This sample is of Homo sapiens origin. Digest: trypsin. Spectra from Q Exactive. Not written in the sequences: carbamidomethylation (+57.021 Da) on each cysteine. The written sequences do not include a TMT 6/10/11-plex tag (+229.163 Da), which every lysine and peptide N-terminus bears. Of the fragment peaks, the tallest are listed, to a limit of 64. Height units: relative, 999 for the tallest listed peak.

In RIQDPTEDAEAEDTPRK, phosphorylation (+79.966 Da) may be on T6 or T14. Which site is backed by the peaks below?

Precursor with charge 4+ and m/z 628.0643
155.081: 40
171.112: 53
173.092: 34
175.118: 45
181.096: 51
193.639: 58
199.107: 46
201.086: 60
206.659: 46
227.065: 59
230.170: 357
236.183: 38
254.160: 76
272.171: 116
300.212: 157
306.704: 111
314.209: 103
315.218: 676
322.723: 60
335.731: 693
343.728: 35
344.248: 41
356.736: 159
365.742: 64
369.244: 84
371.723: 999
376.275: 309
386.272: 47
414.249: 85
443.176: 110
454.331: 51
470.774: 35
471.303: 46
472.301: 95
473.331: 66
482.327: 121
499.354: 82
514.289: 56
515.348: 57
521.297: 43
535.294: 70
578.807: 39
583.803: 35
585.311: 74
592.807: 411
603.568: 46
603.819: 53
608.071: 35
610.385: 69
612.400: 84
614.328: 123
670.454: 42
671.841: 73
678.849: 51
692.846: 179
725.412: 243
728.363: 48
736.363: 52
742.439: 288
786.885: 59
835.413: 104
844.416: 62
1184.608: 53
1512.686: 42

The modification is located at T14, i.e. RIQDPTEDAEAEDT[Phospho]PRK. The fragment evidence, b7++ at 535.294, b8++ at 592.807 and b10++ at 692.846, agrees with T14 but not with T6.

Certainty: 99%
Peak labels: int(PT-CO) 171.112, int(AE-CO) 173.092, int(PT-H2O) 181.096, b1++ 193.639, int(PT) 199.107, int(AE) 201.086, whole tag 230.170, int(PR) 254.160, y3-NH3++ 306.704, b3++ 314.209, y3++ 315.218, y4-H3PO4++ 356.736, b4++ 371.723, y1 376.275, b1 386.272, y5-H3PO4++ 414.249, int(DPTE) 443.176, b6++ 470.774, b2-NH3 482.327, b2 499.354, y7-H3PO4++ 514.289, y2-NH3 515.348, b7++ 535.294, y8-H3PO4++ 578.807, b8-H2O++ 583.803, b8++ 592.807, precursor-H3PO4++++ 603.568, precursor-H3PO4++++ isotope 603.819, b3-NH3 610.385, y3-NH3 612.400, y9-H3PO4++ 614.328, y10-H3PO4++ 671.841, b10++ 692.846, b4-NH3 725.412, b11++ 728.363, y11-H3PO4++ 736.363, b4 742.439, y12-H3PO4++ 786.885, y13-H3PO4++ 835.413, b8 1184.608